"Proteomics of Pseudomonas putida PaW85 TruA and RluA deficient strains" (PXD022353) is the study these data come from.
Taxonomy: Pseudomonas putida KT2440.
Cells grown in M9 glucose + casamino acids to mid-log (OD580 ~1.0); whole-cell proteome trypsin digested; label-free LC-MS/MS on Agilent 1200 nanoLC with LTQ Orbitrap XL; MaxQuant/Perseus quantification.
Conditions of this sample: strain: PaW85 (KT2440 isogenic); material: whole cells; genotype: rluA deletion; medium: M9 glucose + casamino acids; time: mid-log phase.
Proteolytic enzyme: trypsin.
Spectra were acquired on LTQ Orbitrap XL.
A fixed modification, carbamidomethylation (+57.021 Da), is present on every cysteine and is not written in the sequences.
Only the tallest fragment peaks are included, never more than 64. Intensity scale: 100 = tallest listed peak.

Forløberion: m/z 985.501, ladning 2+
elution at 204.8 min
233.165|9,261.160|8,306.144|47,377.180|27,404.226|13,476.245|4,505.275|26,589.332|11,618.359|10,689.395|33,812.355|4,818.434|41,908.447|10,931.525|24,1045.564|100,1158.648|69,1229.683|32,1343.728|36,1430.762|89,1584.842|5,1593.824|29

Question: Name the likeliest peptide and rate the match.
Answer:
  TGFAYSNAINLEALTSAAR | 99%

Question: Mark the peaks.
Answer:
- 306.144: b3
- 377.180: b4
- 404.226: y4
- 505.275: y5
- 618.359: y6
- 689.395: y7
- 812.355: b8
- 818.434: y8
- 931.525: y9
- 1045.564: y10
- 1158.648: y11
- 1229.683: y12
- 1343.728: y13
- 1430.762: y14
- 1593.824: y15

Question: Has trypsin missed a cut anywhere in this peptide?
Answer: No.

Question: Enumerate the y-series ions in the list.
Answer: y4, y5, y6, y7, y8, y9, y10, y11, y12, y13, y14 and y15.

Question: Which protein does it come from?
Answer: Protease involved in Microcin B17 maturation and in sensitivity to the DNA gyrase inhibitor LetD (tldD, Q88PB0), residues 78 to 96.

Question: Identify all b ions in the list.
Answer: b3, b4 and b8.